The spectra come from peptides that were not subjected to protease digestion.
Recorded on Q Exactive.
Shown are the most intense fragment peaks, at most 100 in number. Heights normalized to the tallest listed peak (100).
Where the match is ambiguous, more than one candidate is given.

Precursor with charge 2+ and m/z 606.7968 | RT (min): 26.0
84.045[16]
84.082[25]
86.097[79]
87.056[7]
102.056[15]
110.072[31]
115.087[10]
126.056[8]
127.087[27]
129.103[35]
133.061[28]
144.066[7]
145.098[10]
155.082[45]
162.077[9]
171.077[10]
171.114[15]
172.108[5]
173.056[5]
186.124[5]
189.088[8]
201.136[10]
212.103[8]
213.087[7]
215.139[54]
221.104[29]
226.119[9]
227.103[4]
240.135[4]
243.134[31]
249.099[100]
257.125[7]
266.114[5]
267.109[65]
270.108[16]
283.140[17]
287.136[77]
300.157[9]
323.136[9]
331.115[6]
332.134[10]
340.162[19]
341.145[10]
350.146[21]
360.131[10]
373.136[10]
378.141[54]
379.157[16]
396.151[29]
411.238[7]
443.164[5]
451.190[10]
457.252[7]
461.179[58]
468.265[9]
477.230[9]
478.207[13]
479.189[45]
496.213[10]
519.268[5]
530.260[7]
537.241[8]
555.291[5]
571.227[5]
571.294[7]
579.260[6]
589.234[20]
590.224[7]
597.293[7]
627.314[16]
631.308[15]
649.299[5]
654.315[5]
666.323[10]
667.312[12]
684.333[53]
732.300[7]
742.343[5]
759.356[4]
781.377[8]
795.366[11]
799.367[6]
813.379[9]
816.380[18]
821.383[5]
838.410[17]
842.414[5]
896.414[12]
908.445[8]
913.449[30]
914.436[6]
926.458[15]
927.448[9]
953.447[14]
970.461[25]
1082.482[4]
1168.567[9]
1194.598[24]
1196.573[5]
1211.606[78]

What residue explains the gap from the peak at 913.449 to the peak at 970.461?
The residue mass of glycine (G) is 57.021, which matches the gap of 57.012.

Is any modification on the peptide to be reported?
No modifications to list.

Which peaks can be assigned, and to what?
- 86.10: L/I immonium
- 287.14: y3
- 215.14: a2
- 243.13: b2
- 913.45: y9
- 133.06: y1
- 84.08: K-NH3 immonium
- 970.46: y10
- 340.16: internal GPGQ
- 816.38: y8
- 283.14: internal PGQ
- 84.05: E-H2O immonium
- 270.11: y3-NH3
- 627.31: internal PGQKSE
- 926.46: b9
- 102.06: E immonium
- 631.31: y6
- 953.45: y10-NH3
- 896.41: y9-NH3
- 341.15: internal EGPG
- 300.16: b3
- 212.10: internal GPG
- 908.45: b9-H2O
- 411.24: internal PGQK
- 87.06: N immonium
- 799.37: y8-NH3
- 173.06: y2-NH3
- 742.34: y7-NH3
- 759.36: y7
- 1082.48: y11-NH3

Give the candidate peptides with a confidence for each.
IEGPGQKSEPGN
P(correct): 99%

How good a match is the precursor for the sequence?
Computed m/z 606.7964, giving +0.7 ppm error.

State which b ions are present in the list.
b2, b3 and b9.